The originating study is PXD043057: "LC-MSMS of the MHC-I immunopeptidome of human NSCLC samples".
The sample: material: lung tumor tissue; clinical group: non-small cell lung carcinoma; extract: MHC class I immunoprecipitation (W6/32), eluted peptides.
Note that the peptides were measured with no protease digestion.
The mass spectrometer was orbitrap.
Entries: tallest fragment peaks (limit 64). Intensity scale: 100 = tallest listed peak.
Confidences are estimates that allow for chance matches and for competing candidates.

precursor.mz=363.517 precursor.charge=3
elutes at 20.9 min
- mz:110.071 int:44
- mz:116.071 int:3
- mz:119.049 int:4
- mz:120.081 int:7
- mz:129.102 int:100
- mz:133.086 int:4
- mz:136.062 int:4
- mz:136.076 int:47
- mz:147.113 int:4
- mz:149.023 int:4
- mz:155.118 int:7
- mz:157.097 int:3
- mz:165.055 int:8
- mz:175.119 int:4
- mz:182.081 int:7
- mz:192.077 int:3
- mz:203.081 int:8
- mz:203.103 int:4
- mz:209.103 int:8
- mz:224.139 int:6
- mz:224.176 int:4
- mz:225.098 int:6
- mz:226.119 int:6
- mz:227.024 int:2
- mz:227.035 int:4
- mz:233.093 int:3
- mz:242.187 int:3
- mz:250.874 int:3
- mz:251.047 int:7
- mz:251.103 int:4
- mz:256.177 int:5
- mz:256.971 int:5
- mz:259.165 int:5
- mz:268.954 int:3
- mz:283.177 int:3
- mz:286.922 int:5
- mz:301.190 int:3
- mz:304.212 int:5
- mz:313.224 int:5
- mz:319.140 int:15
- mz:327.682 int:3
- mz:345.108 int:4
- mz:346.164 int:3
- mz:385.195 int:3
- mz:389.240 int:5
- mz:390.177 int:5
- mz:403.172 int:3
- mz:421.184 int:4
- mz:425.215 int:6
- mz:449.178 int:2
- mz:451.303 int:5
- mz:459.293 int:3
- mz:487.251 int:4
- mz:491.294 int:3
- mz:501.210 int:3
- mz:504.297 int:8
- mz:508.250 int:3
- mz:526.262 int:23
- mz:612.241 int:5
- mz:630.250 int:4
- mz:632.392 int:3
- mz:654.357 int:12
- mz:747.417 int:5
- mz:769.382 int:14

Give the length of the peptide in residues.
9 residues in total.

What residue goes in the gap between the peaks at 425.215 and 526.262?
With a residue mass of 101.048, threonine (T) matches the gap of 101.047.

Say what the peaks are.
129.102 a2, 136.076 Imm-Y, 157.097 b2, 182.081 y1, 327.682 y5^2, 385.195 y6^2, 425.215 y3, 508.250 y4-H2O, 526.262 y4, 654.357 y5, 769.382 y6

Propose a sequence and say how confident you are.
GVYDKTSRY
Chance of being right: 99%

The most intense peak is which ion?
The m/z 129.102 peak is a2, meaning the first 2 residues (GV), charge 1+, minus CO.

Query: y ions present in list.
y1, y3, y4, y5 and y6.

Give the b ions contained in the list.
b2.